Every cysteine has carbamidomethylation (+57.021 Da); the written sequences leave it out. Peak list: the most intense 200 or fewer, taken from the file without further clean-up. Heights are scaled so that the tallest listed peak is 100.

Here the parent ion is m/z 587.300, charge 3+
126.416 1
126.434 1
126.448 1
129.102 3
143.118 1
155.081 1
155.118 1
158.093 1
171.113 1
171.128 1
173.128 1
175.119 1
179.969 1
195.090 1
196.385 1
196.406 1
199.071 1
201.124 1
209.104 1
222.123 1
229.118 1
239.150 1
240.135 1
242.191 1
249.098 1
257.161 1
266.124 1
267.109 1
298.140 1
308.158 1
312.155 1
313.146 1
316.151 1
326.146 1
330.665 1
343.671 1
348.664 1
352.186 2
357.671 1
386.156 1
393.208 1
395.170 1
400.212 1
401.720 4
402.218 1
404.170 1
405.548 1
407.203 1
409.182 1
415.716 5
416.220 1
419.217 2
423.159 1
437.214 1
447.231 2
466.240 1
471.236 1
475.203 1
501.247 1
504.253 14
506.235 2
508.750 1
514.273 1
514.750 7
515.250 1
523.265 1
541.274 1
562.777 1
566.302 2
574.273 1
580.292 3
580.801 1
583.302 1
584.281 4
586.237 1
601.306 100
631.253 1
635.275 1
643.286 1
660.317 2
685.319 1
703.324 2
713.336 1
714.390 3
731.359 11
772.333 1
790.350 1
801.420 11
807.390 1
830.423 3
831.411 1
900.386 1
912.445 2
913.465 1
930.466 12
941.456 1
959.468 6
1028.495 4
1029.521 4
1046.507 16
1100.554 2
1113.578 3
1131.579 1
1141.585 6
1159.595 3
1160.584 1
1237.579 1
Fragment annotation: y1+ 175.119 | y4+ 447.231 | y5+ 504.253 | y6+ 601.306 | y7+ 714.390 | y8+ 801.420 | y9+ 930.466 | y10+ 1029.521 | y11+ 1100.554 | b2+ 257.161 | b4+ 523.265 | b5+ 660.317 | b5++ 330.665 | b6+ 731.359 | b7+ 830.423 | b7++ 415.716 | b8+ 959.468 | b9+ 1046.507 | b10+ 1159.595 | b10++ 580.292 | y1-NH3+ 158.093 | y6-H2O+ 583.302 | y6-NH3+ 584.281 | y9-H2O+ 912.445 | y15-H2O++ 807.390 | b2-H2O+ 239.150 | b2-NH3+ 240.135 | b4-NH3+ 506.235 | b5-NH3+ 643.286 | b6-H2O+ 713.336 | b6-NH3++ 357.671 | b7-NH3++ 407.203 | b8-H2O+ 941.456 | b8-H2O++ 471.236 | b9-H2O+ 1028.495 | b9-H2O++ 514.750 | b10-H2O+ 1141.585 | internal AV-CO 143.118 | internal PG 155.081 | internal AV 171.113 | internal SL-CO 173.128 | internal SL 201.124 | internal HA 209.104 | internal VE 229.118 | internal HE-H2O 249.098 | internal QH 266.124 | internal HE 267.109 | internal VES-H2O 298.140 | internal VES 316.151 | internal PGGN 326.146 | internal HEH-H2O 386.156 | internal QHE 395.170 | internal HEH 404.170 | internal EHAV 437.214 | internal HEHA 475.203 | b7++ iso1 416.220 | b9-H2O++ iso1 515.250
First choice: KQHEHAVESLPGGNTR
Conf.: 99%
Theoretical neutral mass: 1758.8761 Da
Share of listed intensity explained: 86%
From protein: Glutamate-1-semialdehyde 2,1-aminomutase (SMACR_08629, A0A8S8ZKF8)
Position in protein: 29-44
Measured neutral mass: 1758.878 Da
Order not fixed by the main ion series: K1-Q2, H3-E4, G13-T15

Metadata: The origin of the sample is Sordaria macrospora. Conditions of this sample: strain: R19027 (wild type); genotype: wild type; genome: PRJNA391581; material: mycelium; time: 7 days; medium: BMM liquid medium; method: trypsin digestion, pH 8. Enzyme used for proteolysis: trypsin.